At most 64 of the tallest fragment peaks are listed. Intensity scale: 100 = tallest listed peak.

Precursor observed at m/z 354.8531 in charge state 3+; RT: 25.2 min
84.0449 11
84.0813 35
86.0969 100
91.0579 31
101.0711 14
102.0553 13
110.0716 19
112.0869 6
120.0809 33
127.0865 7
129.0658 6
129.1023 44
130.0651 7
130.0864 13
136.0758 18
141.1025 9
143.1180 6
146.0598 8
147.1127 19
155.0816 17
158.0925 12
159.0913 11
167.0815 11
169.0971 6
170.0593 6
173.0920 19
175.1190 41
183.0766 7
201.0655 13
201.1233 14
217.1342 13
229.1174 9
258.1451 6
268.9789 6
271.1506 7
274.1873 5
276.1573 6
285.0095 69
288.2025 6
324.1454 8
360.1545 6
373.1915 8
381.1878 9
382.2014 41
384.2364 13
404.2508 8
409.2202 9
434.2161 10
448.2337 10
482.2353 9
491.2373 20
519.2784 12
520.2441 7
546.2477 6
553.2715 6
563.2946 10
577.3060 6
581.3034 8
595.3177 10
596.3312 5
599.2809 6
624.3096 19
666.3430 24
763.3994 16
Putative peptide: VEAPFDKEK
Confidence in the match: 99%
Mods: none | Chemical formula: C48H75N11O16 | Calculated monoisotopic mass: 1061.5393 Da | Precursor mass error: -1.7 ppm | Share of listed intensity explained: 34% | Cleavages seen: 8 of 8 | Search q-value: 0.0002 | Protein's organism: Dreissena polymorpha | Order not fixed by the main ion series: none
Fragment assignments: 147.1127 (y_1+), 276.1573 (y_2+), 404.2508 (y_3+), 519.2784 (y_4+), 666.3430 (y_5+), 763.3994 (y_6+), 382.2014 (y_6++), 482.2353 (y_8++), 229.1174 (b_2+), 129.1023 (y_1-H2O+), 130.0864 (y_1-NH3+), 258.1451 (y_2-H2O+), 373.1915 (y_6-H2O++), 201.1233 (a_2+), 360.1545 (int(PFD)), 84.0449 (imm. E-H2O), 84.0813 (imm. K-NH3), 102.0553 (imm. E), 120.0809 (imm. F)

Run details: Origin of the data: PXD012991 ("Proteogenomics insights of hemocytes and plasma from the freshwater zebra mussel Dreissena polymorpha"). The biological source of the sample is Dreissena polymorpha. The protease used was trypsin. Analysis was carried out on Q Exactive.